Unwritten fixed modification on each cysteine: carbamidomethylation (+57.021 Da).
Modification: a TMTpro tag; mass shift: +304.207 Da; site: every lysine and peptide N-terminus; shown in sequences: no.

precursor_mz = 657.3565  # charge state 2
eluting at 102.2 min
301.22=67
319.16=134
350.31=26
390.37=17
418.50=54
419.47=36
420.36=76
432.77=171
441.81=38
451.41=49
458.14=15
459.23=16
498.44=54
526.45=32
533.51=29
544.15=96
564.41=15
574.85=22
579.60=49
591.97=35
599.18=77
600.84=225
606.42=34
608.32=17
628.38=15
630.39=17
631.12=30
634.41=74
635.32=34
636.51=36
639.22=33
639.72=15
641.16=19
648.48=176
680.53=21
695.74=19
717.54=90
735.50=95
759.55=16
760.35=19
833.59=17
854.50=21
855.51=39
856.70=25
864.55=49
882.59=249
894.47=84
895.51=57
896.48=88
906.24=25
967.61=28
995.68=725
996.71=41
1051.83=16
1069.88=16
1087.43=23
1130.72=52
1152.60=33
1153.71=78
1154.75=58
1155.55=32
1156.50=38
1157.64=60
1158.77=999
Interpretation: DLTTFLYH (99%)
Mods: only the fixed ones | Molecular formula: C56[13C]7H93N11[15N]2O17 | Calculated mass: 1312.6988 Da | Bond coverage: 7 of 7 | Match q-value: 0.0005 | Taxon: Mus musculus | Precursor neutral mass: 1312.698 Da
Ions assigned:
y2: 319.16
y5: 680.53
y7: 894.47
b1: 420.36
b2: 533.51
b3: 634.41
b4: 735.50
b5: 882.59
b6: 995.68
b7: 1158.77
y2-H2O: 301.22
b4-H2O: 717.54
b5-H2O: 864.55
a3: 606.42
a7: 1130.72
prec-H2O++: 648.48
b3 13C: 635.32
y7 13C: 895.51
b6 13C: 996.71

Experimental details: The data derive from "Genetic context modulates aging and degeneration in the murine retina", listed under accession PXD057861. The sample comes from Mus musculus. Sample details: material: retina; mixed conditions: nine mouse strains at 4, 12 and 18 months, both sexes, plus pooled carrier channel. The proteins had been digested by trypsin. Precursors were fragmented using CID; instrument: Orbitrap Eclipse. The fragment scans are low resolution (about ±0.5 m/z).